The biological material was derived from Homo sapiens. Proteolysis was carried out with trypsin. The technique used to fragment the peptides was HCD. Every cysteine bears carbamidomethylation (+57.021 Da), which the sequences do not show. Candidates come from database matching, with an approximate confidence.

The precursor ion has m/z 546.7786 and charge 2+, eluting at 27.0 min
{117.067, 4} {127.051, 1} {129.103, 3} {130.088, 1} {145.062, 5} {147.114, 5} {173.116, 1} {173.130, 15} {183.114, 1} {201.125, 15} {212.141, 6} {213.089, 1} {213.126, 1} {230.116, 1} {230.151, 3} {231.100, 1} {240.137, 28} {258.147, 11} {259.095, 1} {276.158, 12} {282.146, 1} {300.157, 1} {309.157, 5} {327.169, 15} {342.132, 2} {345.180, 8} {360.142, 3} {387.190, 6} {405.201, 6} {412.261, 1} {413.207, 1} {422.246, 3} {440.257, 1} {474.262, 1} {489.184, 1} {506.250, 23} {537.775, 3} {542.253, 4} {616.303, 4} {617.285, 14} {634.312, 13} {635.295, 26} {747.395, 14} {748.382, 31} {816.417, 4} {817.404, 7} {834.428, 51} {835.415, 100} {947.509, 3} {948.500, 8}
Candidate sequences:
1. GSISIQ(+0.98)TEEK [60%]
2. GSISIQTEEK with an M+1 precursor [35%]
Either deamidation, or the instrument picked a heavier isotope.
Taxon: Homo sapiens; Precursor neutral mass: 1091.543 Da
Peaks accounted for for the first candidate: y7 at 835.415, y6 at 748.382, b3-H2O at 240.137, y5 at 635.295, y4 at 506.250, int. SI-CO at 173.130, int. SI at 201.125, b4-H2O at 327.169, y5-H2O at 617.285, y2 at 276.158, b3 at 258.147, b4 at 345.180, y8 at 948.500, b8 at 817.404, y3-H2O at 387.190, y3 at 405.201, b2 at 145.062, y1 at 147.114, a2 at 117.067, prec-H2O²⁺ at 537.775, y1-H2O at 129.103, a3 at 230.151, int. Q(+0.98)TE at 360.142, int. Q(+0.98)TE-H2O at 342.132, y1-NH3 at 130.088, b5-H2O at 440.257, b2-H2O at 127.051, int. SI-H2O at 183.114, int. Q(+0.98)T at 231.100, int. Q(+0.98)TEE at 489.184, int. Q(+0.98)T-H2O at 213.089, int. EE at 259.095